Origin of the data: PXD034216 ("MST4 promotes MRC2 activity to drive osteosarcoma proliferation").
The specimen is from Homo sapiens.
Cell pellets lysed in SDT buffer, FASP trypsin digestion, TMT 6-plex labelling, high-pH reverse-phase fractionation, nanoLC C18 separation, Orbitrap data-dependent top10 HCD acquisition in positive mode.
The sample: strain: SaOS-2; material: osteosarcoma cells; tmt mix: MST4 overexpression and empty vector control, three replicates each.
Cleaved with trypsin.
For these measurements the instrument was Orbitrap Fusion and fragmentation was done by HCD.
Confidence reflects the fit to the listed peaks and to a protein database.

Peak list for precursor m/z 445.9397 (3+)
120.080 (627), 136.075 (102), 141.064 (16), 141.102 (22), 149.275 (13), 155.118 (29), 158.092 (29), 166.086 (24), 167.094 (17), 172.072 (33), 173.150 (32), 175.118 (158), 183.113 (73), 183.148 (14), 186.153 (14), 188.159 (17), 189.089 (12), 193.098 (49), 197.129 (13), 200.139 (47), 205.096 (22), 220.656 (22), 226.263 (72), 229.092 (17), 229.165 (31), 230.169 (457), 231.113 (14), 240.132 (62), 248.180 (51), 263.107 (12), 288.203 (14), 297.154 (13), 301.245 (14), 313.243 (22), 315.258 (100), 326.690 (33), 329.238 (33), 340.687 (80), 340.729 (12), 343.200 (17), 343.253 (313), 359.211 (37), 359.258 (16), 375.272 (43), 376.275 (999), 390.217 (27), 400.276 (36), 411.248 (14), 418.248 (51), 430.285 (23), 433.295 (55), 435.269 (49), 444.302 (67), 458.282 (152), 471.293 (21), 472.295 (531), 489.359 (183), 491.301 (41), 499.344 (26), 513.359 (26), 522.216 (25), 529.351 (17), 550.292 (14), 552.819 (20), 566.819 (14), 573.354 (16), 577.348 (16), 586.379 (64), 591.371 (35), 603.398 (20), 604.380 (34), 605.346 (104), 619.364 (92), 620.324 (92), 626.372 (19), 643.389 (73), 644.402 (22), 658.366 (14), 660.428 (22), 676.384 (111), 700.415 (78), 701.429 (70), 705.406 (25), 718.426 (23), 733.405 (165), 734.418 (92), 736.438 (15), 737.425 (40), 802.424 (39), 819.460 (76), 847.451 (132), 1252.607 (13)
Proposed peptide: [+229.1629]-IEFGGNIK[+229.1629] [99%]
PTMs: a TMT 6/10/11-plex tag on the N-terminus and a TMT 6/10/11-plex tag on K8
Molecular formula: C56[13C]8H104N12[15N]2O16
Monoisotopic mass: 1334.7964 Da
Mass error: +0.7 ppm
Backbone bonds with an ion: 7 of 7
Source protein: Remodeling and spacing factor 1 (RSF1, Q96T23)
Stretches of unproven order: none
Assigned peaks:
* 376.28 = y1
* 489.36 = y2
* 603.40 = y3
* 660.43 = y4
* 343.25 = b1
* 472.30 = b2
* 619.36 = b3
* 676.38 = b4
* 733.41 = b5
* 847.45 = b6
* 586.38 = y3-17
* 700.42 = y5-17
* 315.26 = a1
* 444.30 = a2
* 591.37 = a3
* 705.41 = a5
* 172.07 = GN internal
* 205.10 = FG internal
* 229.09 = GGN internal
* 120.08 = Imm-F
* 230.17 = intact tag